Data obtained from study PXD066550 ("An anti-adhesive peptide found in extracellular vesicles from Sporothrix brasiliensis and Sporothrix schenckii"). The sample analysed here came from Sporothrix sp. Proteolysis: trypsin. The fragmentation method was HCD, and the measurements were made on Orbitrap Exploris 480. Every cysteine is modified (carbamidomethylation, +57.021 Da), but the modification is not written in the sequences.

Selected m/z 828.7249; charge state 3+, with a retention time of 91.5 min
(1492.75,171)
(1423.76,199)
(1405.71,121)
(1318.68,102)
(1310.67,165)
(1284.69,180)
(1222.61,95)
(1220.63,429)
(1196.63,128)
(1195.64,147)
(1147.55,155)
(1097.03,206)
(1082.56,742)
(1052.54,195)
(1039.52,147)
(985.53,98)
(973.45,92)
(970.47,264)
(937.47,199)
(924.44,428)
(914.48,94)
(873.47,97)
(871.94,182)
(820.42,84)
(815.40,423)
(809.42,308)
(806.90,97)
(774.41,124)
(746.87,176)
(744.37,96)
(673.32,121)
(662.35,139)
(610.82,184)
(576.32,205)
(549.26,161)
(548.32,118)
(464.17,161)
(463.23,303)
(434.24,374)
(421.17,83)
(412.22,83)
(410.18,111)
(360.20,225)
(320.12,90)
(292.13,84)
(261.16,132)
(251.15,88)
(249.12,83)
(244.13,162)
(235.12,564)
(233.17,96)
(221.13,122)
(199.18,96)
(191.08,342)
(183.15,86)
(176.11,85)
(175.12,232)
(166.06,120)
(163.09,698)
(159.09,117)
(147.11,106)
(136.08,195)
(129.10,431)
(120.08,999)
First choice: (carb)-FTDGFMIHSGQPAKDFIDSATR
How sure: 0.85
Modified residues: carbamylation on the N-terminus
Precursor error: -0.4 ppm
Matched intensity: 55%
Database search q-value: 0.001
Precursor neutral mass: 2483.153 Da
Order taken from the database: G4-F5, G10-Q11, P12-A13, S19-T21
Peak assignments:
  120.08 imm(F)
  163.09 a(1)
  175.12 y(1)
  191.08 b(1)
  233.17 internal-FI-CO
  244.13 internal-KD
  251.15 internal-IH
  261.16 internal-FI
  292.13 b(2)
  320.12 internal-DGF
  410.18 internal-HSGQ
  421.17 internal-TDGF
  434.24 y(4)
  549.26 y(5)
  610.82 y(11)²⁺
  662.35 y(6)
  746.87 y(14)²⁺
  806.90 y(15)-NH3²⁺
  809.42 y(7)
  815.40 y(15)²⁺
  871.94 y(16)²⁺
  924.44 y(8)
  937.47 y(17)²⁺
  1039.52 y(19)²⁺
  1052.54 y(9)
  1097.03 y(20)²⁺
  1147.55 y(21)²⁺
  1220.63 y(11)
  1405.71 y(13)
  1492.75 y(14)